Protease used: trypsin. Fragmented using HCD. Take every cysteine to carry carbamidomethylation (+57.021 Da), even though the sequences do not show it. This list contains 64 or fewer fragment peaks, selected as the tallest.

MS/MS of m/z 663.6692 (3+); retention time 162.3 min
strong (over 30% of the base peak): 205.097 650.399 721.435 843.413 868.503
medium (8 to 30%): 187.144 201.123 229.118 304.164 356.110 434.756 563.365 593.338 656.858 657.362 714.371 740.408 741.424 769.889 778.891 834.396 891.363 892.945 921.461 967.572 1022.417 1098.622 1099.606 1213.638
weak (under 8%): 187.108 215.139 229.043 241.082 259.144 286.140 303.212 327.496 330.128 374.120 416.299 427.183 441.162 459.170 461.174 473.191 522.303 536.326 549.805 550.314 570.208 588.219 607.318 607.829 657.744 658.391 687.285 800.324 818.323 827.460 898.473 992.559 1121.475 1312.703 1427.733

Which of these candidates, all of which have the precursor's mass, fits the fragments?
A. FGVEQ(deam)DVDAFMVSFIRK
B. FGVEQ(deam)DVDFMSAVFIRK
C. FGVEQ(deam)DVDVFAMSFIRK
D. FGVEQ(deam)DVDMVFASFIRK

It's D: FGVEQ(deam)DVDMVFASFIRK.

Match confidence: 99%
Fragment assignments:
201.123 internal-VE-CO
205.097 b2
229.118 internal-VE
286.140 internal-GVE
303.212 y2
304.164 b3
330.128 internal-DVD
356.110 internal-EQ(deam)D-H2O
374.120 internal-EQ(deam)D
416.299 y3
434.756 y7²⁺
459.170 internal-Q(deam)DVD
549.805 y9²⁺
563.365 y4
607.318 y10²⁺
650.399 y5
656.858 y11²⁺
657.362 y11²⁺+i
714.371 y12²⁺
721.435 y6
769.889 y13-H2O²⁺
778.891 y13²⁺
834.396 y14-H2O²⁺
843.413 y14²⁺
868.503 y7
891.363 b8
892.945 y15²⁺
921.461 y16²⁺
967.572 y8
1022.417 b9
1098.622 y9
1121.475 b10
1213.638 y10
1312.703 y11
1427.733 y12